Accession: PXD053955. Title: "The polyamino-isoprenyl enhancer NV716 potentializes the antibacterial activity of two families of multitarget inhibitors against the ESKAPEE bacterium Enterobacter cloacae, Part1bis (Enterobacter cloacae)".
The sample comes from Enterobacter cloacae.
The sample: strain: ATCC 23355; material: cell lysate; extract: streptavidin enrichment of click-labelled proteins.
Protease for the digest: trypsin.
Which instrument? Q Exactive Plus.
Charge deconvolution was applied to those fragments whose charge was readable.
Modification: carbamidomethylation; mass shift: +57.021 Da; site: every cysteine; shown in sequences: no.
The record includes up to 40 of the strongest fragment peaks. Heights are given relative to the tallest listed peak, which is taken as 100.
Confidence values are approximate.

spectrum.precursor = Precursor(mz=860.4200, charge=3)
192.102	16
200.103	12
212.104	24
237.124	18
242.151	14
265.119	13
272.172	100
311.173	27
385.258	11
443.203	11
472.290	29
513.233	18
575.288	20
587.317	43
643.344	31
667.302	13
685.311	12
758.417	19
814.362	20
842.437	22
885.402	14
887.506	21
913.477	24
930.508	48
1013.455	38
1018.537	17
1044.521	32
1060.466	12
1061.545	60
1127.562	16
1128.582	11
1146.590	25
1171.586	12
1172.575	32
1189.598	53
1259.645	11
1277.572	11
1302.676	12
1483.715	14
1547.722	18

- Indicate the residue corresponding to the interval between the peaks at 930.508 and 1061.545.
  The two peaks differ by 131.037; this matches methionine (M), residue mass 131.040.

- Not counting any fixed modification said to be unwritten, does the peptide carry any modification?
  Yes, the peptide is modified: carbamylation on K18.

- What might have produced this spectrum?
  YTPNVSDATEAQIQMATK[Carbamyl]DSIPR - 0.90

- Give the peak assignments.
  200.10 int(AQ)
212.10 int(PN)
237.12 a2
242.15 int(QI)
265.12 b2
272.17 y2
311.17 int(PNV)
385.26 y3
472.29 y4
513.23 int(PNVSD)
575.29 b5
587.32 y5
758.42 y6
842.44 y7-NH3
913.48 y8-NH3
930.51 y8
1044.52 y9-NH3
1060.47 b10-H2O
1061.55 y9
1171.59 y10-H2O
1172.58 y10-NH3
1189.60 y10
1277.57 b12
1302.68 y11

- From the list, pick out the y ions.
  y2, y3, y4, y5, y6, y8, y9, y10 and y11.